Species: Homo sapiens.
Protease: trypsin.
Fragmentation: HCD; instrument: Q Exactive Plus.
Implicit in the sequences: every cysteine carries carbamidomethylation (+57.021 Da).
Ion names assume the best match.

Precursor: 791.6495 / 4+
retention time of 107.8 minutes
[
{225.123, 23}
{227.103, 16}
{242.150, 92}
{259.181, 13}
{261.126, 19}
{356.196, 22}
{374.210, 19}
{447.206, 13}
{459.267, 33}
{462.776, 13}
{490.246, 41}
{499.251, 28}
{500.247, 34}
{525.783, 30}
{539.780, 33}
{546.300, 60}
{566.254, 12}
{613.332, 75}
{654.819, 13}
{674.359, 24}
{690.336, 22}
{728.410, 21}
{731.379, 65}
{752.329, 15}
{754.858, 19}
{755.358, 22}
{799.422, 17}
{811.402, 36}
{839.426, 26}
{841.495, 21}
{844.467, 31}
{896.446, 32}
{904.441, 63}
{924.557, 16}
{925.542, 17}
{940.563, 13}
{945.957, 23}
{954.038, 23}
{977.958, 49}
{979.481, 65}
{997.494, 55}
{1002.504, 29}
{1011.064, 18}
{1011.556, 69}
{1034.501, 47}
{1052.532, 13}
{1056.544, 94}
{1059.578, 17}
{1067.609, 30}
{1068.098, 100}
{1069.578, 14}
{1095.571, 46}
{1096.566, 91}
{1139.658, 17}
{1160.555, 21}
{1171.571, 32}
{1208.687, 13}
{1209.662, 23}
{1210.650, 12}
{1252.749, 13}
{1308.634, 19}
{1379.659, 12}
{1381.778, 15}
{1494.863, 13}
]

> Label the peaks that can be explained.
459.27 (y4+), 546.30 (y5+ +S), 674.36 (y6+ +Q), 731.38 (y7+ +G), 844.47 (y8+ +L), 1056.54 (y10+ +PD), 1171.57 (y11+ +D), 1308.63 (y12+ +H), 654.82 (y12++), 1379.66 (y13+ +A), 690.34 (y13++), 754.86 (y14++ +E), 811.40 (y15++ +L), 904.44 (y16++ +W), 977.96 (y17++ +M(+15.99)), 1034.50 (y18++ +I), 500.25 (b4+), 613.33 (b5+ +L), 839.43 (b7+ +PE), 896.45 (b8+ +G), 997.49 (b9+ +T), 499.25 (b9++), 1096.57 (b10+ +V), 1160.56 (b20++), 945.96 (y17-CH4SO++), 1002.50 (y18-CH4SO++), 979.48 (b9-H2O+), 490.25 (b9-H2O++), 539.78 (b10-H2O++), 227.10 (int PE), 261.13 (int IM(+15.99)), 447.21 (int IM(+15.99)W), 755.36 (y14++ M+1)

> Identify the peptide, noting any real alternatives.
VREDLPEGTVIM(+15.99)WLEAHDPDLGQSGQVR, probability 99%

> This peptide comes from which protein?
Protocadherin Fat 1 (FAT1, Q14517), residues 936 to 963.

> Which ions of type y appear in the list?
y4, y5, y6, y7, y8, y10, y11, y12, y13, y14, y15, y16, y17 and y18.